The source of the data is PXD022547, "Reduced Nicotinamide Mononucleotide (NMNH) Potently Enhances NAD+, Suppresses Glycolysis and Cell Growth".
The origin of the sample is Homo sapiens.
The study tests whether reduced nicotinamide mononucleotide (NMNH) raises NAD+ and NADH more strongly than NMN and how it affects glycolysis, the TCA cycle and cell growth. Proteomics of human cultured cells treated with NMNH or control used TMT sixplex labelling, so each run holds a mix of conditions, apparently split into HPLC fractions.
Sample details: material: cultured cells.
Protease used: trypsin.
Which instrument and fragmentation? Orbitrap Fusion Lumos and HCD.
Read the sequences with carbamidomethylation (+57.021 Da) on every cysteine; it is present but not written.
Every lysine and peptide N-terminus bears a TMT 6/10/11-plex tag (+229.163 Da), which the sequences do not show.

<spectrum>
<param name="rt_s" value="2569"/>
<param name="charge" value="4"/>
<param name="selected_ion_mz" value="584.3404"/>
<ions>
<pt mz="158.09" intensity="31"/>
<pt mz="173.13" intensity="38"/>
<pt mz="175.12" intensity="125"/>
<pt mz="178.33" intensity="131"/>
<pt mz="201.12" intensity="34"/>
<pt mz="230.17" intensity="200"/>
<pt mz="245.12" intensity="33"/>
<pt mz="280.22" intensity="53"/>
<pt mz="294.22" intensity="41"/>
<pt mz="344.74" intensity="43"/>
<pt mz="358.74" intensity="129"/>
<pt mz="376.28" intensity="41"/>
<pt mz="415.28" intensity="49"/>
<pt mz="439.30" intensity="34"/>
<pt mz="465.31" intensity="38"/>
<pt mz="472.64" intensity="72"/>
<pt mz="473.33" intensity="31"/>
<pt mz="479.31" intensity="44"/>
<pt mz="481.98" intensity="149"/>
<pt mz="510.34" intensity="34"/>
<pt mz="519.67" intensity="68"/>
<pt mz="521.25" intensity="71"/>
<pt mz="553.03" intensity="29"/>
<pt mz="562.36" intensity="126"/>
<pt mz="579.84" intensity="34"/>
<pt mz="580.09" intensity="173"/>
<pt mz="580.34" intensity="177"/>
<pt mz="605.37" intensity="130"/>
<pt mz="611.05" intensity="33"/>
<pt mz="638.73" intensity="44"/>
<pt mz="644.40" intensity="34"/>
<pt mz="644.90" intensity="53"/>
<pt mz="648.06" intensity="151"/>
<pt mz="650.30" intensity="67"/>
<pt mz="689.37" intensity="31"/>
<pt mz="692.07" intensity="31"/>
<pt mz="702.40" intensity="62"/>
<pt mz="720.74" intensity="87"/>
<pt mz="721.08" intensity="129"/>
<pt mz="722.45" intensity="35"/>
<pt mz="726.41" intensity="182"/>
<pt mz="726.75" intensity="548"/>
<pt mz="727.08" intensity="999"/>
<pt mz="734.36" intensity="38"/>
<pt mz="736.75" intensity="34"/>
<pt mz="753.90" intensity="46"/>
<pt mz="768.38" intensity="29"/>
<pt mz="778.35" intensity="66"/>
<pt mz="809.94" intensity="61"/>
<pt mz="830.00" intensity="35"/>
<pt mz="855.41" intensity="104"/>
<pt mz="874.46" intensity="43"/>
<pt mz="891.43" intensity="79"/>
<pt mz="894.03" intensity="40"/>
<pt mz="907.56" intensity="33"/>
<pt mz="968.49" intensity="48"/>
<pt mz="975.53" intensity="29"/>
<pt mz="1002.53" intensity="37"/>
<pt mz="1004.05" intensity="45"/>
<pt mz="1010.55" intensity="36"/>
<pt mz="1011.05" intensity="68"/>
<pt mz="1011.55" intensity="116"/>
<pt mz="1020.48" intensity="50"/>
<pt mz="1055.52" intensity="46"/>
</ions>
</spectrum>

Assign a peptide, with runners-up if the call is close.
KELQKELQEQMSR (99%)

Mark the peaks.
175.12 is y1, 521.25 is y4, 650.30 is y5, 778.35 is y6, 891.43 is y7, 1020.48 is y8, 689.37 is y9^2+, 809.94 is y11^2+, 874.46 is y12^2+, 294.22 is b1^2+, 358.74 is b2^2+, 415.28 is b3^2+, 479.31 is b4^2+, 481.98 is b6^3+, 519.67 is b7^3+, 562.36 is b8^3+, 907.56 is b9^2+, 605.37 is b9^3+, 648.06 is b10^3+, 158.09 is y1-NH3, 245.12 is y2-NH3, 579.84 is prec-H2O^4+, 580.09 is prec-NH3^4+, 230.17 is cleaved tag, 580.34 is prec-NH3^4+ 13C

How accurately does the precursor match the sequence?
The mass error is -0.9 ppm, as the calculated m/z is 584.3409.

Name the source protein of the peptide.
eIF5-mimic protein 2 (BZW1, Q7L1Q6), residues 255 to 267.

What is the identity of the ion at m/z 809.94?
That peak, m/z 809.94, is y11^2+: the last 11 residues (LQKELQEQMSR), charge 2+.